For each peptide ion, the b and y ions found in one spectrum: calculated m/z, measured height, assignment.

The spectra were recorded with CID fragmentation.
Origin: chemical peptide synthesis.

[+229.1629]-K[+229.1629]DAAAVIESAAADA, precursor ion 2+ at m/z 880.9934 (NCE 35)
564.363 13 b7^2
628.884 19 b8^2
672.400 23 b9^2
707.919 31 b10^2
743.438 80 b11^2
747.352 2 y8
773.492 14 b3
778.956 44 b12^2
836.470 100 b13^2
844.529 3 b4
915.566 4 b5
1014.635 8 b6
1127.719 7 b7
1256.761 5 b8
1343.793 2 b9
1414.831 1 b10

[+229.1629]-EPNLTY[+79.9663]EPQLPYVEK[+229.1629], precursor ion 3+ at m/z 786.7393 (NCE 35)
359.213 3 b1
376.276 26 y1
384.229 6 y4^2
432.755 50 y5^2
456.266 4 b2
489.297 34 y6^2
505.318 33 y2
553.326 2 y7^2
570.308 3 b3
601.853 33 y8^2
604.387 19 y3
666.374 9 y9^2
683.393 6 b4
767.450 14 y4
838.413 2 y11^2
864.503 100 y5
894.955 2 y12^2
951.976 1 y13^2
977.587 10 y6
1000.503 4 y14^2
1027.470 14 b6
1105.646 2 y7
1156.512 41 b7
1202.698 2 y8
1331.741 2 y9
1381.624 9 b9
1494.708 27 b10

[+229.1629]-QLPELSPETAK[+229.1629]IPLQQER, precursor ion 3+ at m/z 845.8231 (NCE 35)
358.229 21 b1
432.220 1 y3
471.313 23 b2
560.279 2 y4
568.366 1 b3
620.882 4 y8^2
656.401 4 y9^2
673.363 2 y5
697.408 13 b4
706.925 24 y10^2
770.416 46 y6
771.446 15 y11^2
810.492 12 b5
819.972 27 y12^2
826.985 25 b11^2
863.488 7 y13^2
883.500 45 y7
897.524 12 b6
920.031 21 y14^2
932.053 2 b13^2
984.552 4 y15^2
988.595 5 b14^2
1033.078 100 y16^2
1052.625 5 b15^2
1089.620 25 y17^2
1116.654 3 b16^2
1123.620 5 b8
1181.175 13 b17^2
1224.667 1 b9
1240.757 4 y8
1295.704 8 b10
1311.795 2 y9
1412.842 2 y10
1638.938 4 y12
1725.970 1 y13

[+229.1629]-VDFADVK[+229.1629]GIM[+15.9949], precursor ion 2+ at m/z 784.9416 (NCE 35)
329.239 17 b1
444.266 55 b2
563.312 4 y8^2
591.334 11 b3
617.366 46 b7^2
645.877 42 b8^2
662.371 10 b4
693.417 10 y4
702.419 100 b9^2
777.398 51 b5
792.485 18 y5
876.466 11 b6
907.512 6 y6
978.549 7 y7
1125.618 28 y8
1233.724 2 b7
1240.645 11 y9

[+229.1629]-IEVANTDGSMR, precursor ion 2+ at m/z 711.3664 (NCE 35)
306.159 1 y2
343.254 13 b1
450.213 100 y4
472.297 27 b2
540.243 2 y10^2
565.240 3 y5
571.365 16 b3
642.402 12 b4
666.288 2 y6
756.445 9 b5
780.331 5 y7
851.368 13 y8
857.493 4 b6
950.436 16 y9
972.520 88 b7
1029.541 3 b8
1079.479 19 y10
1116.573 5 b9
1247.614 3 b10